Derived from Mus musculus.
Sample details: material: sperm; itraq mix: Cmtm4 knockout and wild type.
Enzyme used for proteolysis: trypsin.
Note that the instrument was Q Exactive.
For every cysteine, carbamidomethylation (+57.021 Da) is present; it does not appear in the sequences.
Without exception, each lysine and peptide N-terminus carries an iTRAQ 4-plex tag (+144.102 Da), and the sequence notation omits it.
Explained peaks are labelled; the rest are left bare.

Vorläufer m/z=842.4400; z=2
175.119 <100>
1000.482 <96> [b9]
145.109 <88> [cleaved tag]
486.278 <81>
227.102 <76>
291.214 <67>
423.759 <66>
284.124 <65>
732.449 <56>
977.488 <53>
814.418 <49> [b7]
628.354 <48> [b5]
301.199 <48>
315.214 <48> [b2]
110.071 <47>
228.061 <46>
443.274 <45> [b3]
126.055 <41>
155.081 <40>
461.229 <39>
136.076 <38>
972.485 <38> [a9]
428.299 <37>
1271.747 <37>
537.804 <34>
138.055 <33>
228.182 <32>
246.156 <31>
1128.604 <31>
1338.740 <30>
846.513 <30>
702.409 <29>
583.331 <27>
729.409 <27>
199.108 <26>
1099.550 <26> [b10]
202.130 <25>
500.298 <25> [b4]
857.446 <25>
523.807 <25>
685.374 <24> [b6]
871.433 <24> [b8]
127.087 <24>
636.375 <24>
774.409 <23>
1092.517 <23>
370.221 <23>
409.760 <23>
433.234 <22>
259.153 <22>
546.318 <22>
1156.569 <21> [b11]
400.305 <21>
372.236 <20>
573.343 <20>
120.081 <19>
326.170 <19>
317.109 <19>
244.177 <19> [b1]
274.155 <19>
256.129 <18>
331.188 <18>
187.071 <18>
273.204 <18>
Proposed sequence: VAQGQGEGEVGPEVAL
Confidence: 0.99
Mods: only the fixed ones
Chemical formula: C69[13C]3H118N19[15N]O26
Precursor mass error: +3.4 ppm
Matched intensity: 24%
Bond coverage: 11 of 15
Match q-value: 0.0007
Neutral mass: 1682.865 Da